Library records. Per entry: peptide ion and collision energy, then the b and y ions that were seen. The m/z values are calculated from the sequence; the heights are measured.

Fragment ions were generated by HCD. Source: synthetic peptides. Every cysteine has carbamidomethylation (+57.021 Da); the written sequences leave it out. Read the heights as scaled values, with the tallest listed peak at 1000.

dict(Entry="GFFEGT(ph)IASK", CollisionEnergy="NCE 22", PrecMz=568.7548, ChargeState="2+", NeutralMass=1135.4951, peak_mz=[147.113, 205.097, 234.145, 305.182, 352.166, 418.266, 466.710, 481.208, 540.244, 656.302, 785.344, 932.412], rel=[40, 270, 120, 110, 180, 30, 1000, 110, 70, 420, 350, 610], label=["y1", "b2", "y2", "y3", "b3", "y4", "y8++", "b4", "y9++", "y6", "y7", "y8"])

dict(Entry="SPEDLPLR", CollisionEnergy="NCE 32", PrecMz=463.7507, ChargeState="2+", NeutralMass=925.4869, peak_mz=[175.119, 185.092, 288.203, 314.135, 385.256, 420.235, 429.162, 498.340, 542.246, 613.367, 742.409, 752.383, 839.462], rel=[210, 350, 40, 80, 680, 900, 140, 820, 20, 880, 1000, 30, 90], label=["y1", "b2", "y2", "b3", "y3", "y7++", "b4", "y4", "b5", "y5", "y6", "b7", "y7"])

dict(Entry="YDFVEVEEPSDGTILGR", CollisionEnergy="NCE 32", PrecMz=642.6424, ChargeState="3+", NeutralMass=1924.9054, peak_mz=[175.119, 232.140, 279.098, 345.224, 426.166, 458.248, 458.309, 559.356, 616.378, 818.437, 915.489, 1044.532, 1173.575], rel=[203, 156, 688, 172, 328, 125, 109, 78, 438, 109, 1000, 172, 141], label=["y1", "y2", "b2", "y3", "b3", "y9++", "y4", "y5", "y6", "y8", "y9", "y10", "y11"])

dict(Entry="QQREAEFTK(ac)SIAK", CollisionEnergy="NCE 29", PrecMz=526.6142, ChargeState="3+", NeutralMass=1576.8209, peak_mz=[147.113, 218.150, 294.689, 307.156, 331.234, 345.213, 371.678, 418.266, 418.747, 445.212, 483.269, 495.736, 542.268, 588.372, 613.305, 624.304, 661.359, 689.419, 742.348, 836.488, 889.416, 965.530, 990.464], rel=[320, 230, 50, 50, 80, 220, 180, 370, 210, 20, 30, 10, 50, 670, 100, 20, 150, 1000, 440, 560, 110, 90, 80], label=["y1", "y2", "y5++", "b5++", "y3", "y6++", "b6++", "y4", "y7++", "b7++", "y8++", "b8++", "b4", "y5", "b5", "b10++", "y11++", "y6", "b6", "y7", "b7", "y8", "b8"])

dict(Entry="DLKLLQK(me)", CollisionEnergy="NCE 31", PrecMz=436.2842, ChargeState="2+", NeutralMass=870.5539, peak_mz=[161.128, 229.118, 289.187, 322.229, 357.213, 378.771, 402.271, 470.297, 515.355, 583.381, 643.450, 756.534], rel=[160, 60, 160, 450, 20, 430, 390, 90, 1000, 30, 670, 10], label=["y1", "b2", "y2", "y5++", "b3", "y6++", "y3", "b4", "y4", "b5", "y5", "y6"])

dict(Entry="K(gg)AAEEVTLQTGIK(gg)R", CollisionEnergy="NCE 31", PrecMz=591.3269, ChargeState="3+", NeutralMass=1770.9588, peak_mz=[175.119, 294.185, 314.182, 344.709, 385.219, 408.738, 417.257, 422.214, 465.280, 478.756, 514.262, 530.341, 587.362, 593.309, 643.305, 688.410, 742.373, 799.431, 816.469, 843.421, 929.553, 956.505, 1030.600, 1084.563], rel=[100, 20, 60, 80, 60, 40, 130, 130, 40, 30, 60, 130, 620, 30, 240, 1000, 330, 300, 530, 500, 130, 150, 60, 40], label=["y1", "y4++", "b2", "y5++", "b3", "y6++", "y2", "b7++", "y7++", "b8++", "b4", "y3", "y4", "b10++", "b5", "y5", "b6", "b13++", "y6", "b7", "y7", "b8", "y8", "b9"])

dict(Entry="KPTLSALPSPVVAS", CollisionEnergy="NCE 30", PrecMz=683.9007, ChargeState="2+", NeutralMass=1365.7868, peak_mz=[106.050, 177.087, 226.155, 276.155, 356.224, 404.750, 448.266, 472.277, 496.792, 527.319, 546.327, 595.861, 598.356, 631.379, 656.361, 711.440, 769.445, 808.493, 895.525, 1091.646, 1190.714], rel=[60, 240, 70, 140, 20, 50, 110, 140, 550, 40, 460, 170, 150, 40, 100, 730, 20, 60, 580, 1000, 210], label=["y1", "y2", "b2", "y3", "b7++", "b8++", "b9++", "y5", "b10++", "b5", "b11++", "b12++", "b6", "b13++", "y7", "b7", "y8", "b8", "b9", "b11", "b12"])

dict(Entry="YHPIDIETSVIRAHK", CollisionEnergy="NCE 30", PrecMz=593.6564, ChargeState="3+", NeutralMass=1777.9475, peak_mz=[147.113, 301.130, 355.209, 456.275, 511.310, 577.338, 624.394, 626.293, 634.852, 691.394, 723.462, 739.377, 739.920, 810.494, 868.420, 911.542, 1040.585, 1153.669, 1268.696], rel=[100, 1000, 30, 40, 10, 20, 70, 20, 100, 50, 50, 50, 980, 80, 10, 100, 90, 40, 70], label=["y1", "b2", "y3", "y8++", "y4", "y10++", "y5", "b5", "y11++", "y12++", "y6", "b6", "y13++", "y7", "b7", "y8", "y9", "y10", "y11"])

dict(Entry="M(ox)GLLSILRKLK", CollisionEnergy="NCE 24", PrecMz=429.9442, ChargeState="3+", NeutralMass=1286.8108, peak_mz=[147.113, 205.064, 318.148, 385.784, 429.300, 485.842, 542.384, 570.895], rel=[30, 90, 149, 45, 507, 1000, 269, 672], label=["y1", "b2", "b3", "y6++", "y7++", "y8++", "y9++", "y10++"])

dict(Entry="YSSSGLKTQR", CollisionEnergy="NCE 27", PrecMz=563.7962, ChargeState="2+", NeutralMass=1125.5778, peak_mz=[175.119, 251.103, 303.178, 351.716, 395.233, 404.225, 438.749, 482.265, 532.320, 645.404, 702.426, 723.367, 789.458, 876.490, 952.473, 963.522], rel=[100, 230, 70, 40, 190, 210, 1000, 820, 260, 90, 310, 30, 230, 530, 60, 190], label=["y1", "b2", "y2", "y6++", "y7++", "y3", "y8++", "y9++", "y4", "y5", "y6", "b7", "y7", "y8", "b9", "y9"])